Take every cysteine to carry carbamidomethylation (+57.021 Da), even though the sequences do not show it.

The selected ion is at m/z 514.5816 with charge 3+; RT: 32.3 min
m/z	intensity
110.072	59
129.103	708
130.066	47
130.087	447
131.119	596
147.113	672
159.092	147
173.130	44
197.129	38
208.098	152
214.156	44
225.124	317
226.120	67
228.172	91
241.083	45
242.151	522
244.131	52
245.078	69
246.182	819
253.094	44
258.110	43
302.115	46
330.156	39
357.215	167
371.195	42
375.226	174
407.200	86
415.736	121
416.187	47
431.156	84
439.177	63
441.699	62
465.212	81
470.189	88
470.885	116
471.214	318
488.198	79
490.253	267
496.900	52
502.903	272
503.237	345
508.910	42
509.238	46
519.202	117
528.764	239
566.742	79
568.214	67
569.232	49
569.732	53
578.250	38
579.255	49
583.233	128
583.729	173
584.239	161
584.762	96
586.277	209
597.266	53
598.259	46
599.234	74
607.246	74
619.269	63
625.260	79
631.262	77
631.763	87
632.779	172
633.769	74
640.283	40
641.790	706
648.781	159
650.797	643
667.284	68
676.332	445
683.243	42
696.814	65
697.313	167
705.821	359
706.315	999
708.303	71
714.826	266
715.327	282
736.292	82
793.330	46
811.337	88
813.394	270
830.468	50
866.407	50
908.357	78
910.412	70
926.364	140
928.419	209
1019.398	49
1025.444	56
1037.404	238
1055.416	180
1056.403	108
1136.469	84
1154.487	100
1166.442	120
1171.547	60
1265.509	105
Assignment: LQEDKDHWDEVK - secure
Elemental formula: C67H100N18O24 | Theoretical neutral mass: 1540.7158 Da | Share of listed intensity explained: 62% | Protein: MAP kinase-activated protein kinase 3 (MAPKAPK3, Q16644) | Location: 321-332
Fragment matches: 110.072: imm(H); 129.103: y1-H2O; 130.087: y1-NH3; 147.113: y1; 159.092: imm(W); 214.156: a2; 225.124: b2-NH3; 228.172: y2-H2O; 242.151: b2; 244.131: int DK; 245.078: int ED; 246.182: y2; 253.094: int DH; 258.110: int QE; 302.115: int WD; 330.156: y5-NH3^2; 357.215: y3-H2O; 371.195: b3; 375.226: y3; 407.200: y6^2; 431.156: int WDE; 439.177: int DHW; 488.198: int EDKD; 490.253: y4; 508.910: parent-NH3^3; 528.764: y8^2; 568.214: int HWDE; 586.277: y9^2; 641.790: y10-H2O^2; 648.781: b10^2; 650.797: y10^2; 676.332: y5; 705.821: y11-H2O^2; 706.315: y11-NH3^2; 714.826: y11^2; 715.327: y11^2 iso1; 813.394: y6; 866.407: b7; 910.412: y7-H2O; 928.419: y7; 1171.547: y9

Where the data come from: Sample origin: Homo sapiens. The experiment used HCD for fragmentation.